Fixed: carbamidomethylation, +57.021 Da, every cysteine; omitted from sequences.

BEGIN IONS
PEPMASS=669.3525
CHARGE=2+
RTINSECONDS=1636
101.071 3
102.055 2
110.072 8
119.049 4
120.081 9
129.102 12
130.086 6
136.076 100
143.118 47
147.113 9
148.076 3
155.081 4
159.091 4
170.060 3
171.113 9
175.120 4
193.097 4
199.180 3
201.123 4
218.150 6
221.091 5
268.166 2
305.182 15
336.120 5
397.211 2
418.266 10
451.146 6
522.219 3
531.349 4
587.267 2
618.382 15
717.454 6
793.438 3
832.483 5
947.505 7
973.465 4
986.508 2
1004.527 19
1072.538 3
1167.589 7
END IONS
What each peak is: {"y1+": 147.113, "y2+": 218.150, "y3+": 305.182, "y4+": 418.266, "y5+": 531.349, "y6+": 618.382, "y7+": 717.454, "y8+": 832.483, "y9+": 947.505, "y10+": 1004.527, "y11+": 1167.589, "b2+": 171.113, "y1-H2O+": 129.102, "y1-NH3+": 130.086, "y2-NH3+": 201.123, "y10-H2O+": 986.508, "a2+": 143.118, "internal YG-CO": 193.097, "internal YG": 221.091, "internal YGD": 336.120, "internal YGDD": 451.146, "Imm-Y": 136.076}
Best hit: GIYGDDVSLLSAK
Confidence in the match: 0.99
Formula: C59H96N14O21
Calculated monoisotopic mass: 1336.6874 Da
Precursor mass error: +2.2 ppm
From protein: Protoporphyrinogen oxidase (HEM14, P40012)
Species: Saccharomyces cerevisiae
Measured neutral mass: 1336.690 Da

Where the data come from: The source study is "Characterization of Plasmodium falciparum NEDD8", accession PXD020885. Organism: Saccharomyces cerevisiae. Sample details: strain: BY4741; material: anti-HA immunoprecipitate of cell lysate; genotype: rub1 deletion expressing HA-tagged yeast Rub1; treatment: anti-HA immunoprecipitation; medium: YPD; extract: in-gel tryptic digest. Digestion of the proteins employed trypsin. Acquired on Q Exactive HF with HCD.